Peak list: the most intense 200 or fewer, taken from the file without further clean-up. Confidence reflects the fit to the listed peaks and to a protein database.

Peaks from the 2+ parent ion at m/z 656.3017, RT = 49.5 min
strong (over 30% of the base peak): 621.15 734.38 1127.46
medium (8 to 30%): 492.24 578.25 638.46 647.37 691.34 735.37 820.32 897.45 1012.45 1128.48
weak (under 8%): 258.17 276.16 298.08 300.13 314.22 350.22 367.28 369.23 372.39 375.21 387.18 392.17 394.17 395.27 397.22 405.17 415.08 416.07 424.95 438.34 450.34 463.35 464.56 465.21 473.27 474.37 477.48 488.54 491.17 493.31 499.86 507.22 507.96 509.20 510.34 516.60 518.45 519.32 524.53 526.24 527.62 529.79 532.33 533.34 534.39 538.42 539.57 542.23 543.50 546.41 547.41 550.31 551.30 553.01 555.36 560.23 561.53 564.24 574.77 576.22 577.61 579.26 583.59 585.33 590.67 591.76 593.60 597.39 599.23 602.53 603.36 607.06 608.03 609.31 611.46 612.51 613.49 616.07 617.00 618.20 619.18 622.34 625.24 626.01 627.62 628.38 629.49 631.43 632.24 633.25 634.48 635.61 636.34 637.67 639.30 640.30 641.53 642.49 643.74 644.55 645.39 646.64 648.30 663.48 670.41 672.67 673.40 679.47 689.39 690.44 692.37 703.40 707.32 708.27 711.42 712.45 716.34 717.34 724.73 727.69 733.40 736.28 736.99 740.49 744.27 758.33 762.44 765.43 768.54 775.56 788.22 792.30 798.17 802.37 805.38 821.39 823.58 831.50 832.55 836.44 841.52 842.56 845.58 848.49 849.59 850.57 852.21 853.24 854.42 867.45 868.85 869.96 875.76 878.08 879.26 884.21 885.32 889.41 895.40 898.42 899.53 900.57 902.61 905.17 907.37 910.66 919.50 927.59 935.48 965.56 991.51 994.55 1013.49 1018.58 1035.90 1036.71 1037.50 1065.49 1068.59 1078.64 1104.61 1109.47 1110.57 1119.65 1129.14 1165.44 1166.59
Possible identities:
- AIDDYLESEEK 0.99
Formula: C56H86N12O24
Theoretical neutral mass: 1310.5878 Da
Precursor error: +0.8 ppm
Intensity explained: 60%
From protein: Putative protease (SAMN02745229_02071, A0A1M5Z8L8)
Taxon: Butyrivibrio fibrisolvens
Observed mass: 1310.589 Da
Labelled peaks: 276.16 y2, 300.13 b3, 405.17 y3, 415.08 b4, 416.07 b4 13C, 492.24 y4, 493.31 y4 13C, 560.23 b5-H2O, 564.24 y9²⁺, 578.25 b5, 579.26 b5 13C, 621.15 y5, 622.34 y5 13C, 647.37 p-H2O²⁺, 673.40 b6-H2O, 691.34 b6, 692.37 b6 13C, 716.34 y6-H2O, 717.34 y6-H2O 13C, 734.38 y6, 735.37 y6 13C, 802.37 b7-H2O, 820.32 b7, 821.39 b7 13C, 897.45 y7, 898.42 y7 13C, 907.37 b8, 1012.45 y8, 1013.49 y8 13C, 1109.47 y9-H2O, 1110.57 y9-H2O 13C, 1127.46 y9, 1128.48 y9 13C, 1165.44 b10, 1166.59 b10 13C

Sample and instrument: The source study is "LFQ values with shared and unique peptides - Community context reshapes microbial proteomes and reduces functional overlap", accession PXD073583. Experimental condition: medium: YCFA medium. Proteolytic enzyme: trypsin. Fragmented by CID. Fragment masses are of low resolution, good to about 0.5 m/z.